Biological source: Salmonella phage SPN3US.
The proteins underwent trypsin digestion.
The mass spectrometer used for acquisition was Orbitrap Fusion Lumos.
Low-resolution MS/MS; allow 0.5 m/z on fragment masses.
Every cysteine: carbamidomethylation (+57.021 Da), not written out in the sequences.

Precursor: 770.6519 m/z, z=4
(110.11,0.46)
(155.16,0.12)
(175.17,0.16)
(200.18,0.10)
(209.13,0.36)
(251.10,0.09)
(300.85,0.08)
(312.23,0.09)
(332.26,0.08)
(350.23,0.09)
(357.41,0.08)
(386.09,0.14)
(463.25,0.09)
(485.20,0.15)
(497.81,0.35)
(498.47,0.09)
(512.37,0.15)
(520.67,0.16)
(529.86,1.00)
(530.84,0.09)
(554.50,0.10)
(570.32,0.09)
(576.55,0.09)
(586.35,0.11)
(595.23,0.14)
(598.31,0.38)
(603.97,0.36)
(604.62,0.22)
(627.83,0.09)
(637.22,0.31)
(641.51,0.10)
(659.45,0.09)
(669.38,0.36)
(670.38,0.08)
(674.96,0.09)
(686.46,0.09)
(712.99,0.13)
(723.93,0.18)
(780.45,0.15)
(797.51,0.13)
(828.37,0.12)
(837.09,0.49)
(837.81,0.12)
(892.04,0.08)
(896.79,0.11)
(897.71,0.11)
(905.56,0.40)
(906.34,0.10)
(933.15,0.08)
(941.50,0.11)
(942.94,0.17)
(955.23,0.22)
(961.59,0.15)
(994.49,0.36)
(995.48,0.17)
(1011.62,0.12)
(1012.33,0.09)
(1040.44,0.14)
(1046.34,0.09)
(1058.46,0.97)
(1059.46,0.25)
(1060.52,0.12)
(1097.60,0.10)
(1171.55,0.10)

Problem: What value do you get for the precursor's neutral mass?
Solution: That works out to 3078.578 Da: (m/z − 1.00728) × 4.

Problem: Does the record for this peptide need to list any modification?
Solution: Yes. On the peptide: oxidation on M24.

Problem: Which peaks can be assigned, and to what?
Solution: 110.11 -> immonium H; 175.17 -> y1; 209.13 -> b2; 312.23 -> y2; 463.25 -> b8++; 485.20 -> b4; 512.37 -> y4; 520.67 -> b9++ or b14+++; 529.86 -> y10++; 570.32 -> a5; 586.35 -> y11++; 598.31 -> b5; 603.97 -> b16+++; 637.22 -> b17+++; 659.45 -> y5; 669.38 -> b6; 670.38 -> b6 isotope; 723.93 -> b13++; 780.45 -> b14++ or b7-NH3; 797.51 -> b7; 837.09 -> b15++; 905.56 -> b16++; 955.23 -> b17++; 961.59 -> y9; 1011.62 -> b18++ or y19-H2O++; 1040.44 -> b9 or y10-H2O; 1058.46 -> y10; 1059.46 -> y10 isotope; 1097.60 -> b10; 1171.55 -> y11

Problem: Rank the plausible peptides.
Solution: HAEFLAQQDGVIHLLHVLPGSASM[+15.9949]SLHR [99%]

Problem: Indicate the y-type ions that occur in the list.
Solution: y1, y2, y4, y5, y9, y10 and y11.